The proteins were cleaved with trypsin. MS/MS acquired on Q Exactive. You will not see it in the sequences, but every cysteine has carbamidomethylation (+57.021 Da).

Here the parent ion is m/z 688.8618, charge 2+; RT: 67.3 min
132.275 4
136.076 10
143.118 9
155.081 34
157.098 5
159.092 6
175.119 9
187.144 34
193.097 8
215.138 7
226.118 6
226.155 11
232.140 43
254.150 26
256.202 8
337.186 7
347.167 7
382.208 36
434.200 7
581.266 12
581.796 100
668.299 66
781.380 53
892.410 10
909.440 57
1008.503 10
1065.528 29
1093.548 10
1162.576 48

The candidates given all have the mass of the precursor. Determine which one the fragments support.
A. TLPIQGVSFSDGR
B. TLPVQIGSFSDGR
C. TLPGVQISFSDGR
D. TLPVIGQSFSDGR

Pick C, TLPGVQISFSDGR. b and y ions matched: 10 for A, 10 for B, 13 for C and 10 for D.

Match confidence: near certain
Identified fragments: {"PG internal": 155.081, "GV internal": 157.098, "y1": 175.119, "a2": 187.144, "b2": 215.138, "y2": 232.140, "PGV internal": 254.150, "y3": 347.167, "PGVQ internal": 382.208, "y4": 434.200, "y5": 581.266, "y11 2+": 581.796, "y6": 668.299, "y7": 781.380, "y8-NH3": 892.410, "y8": 909.440, "y9": 1008.503, "y10": 1065.528, "y11": 1162.576}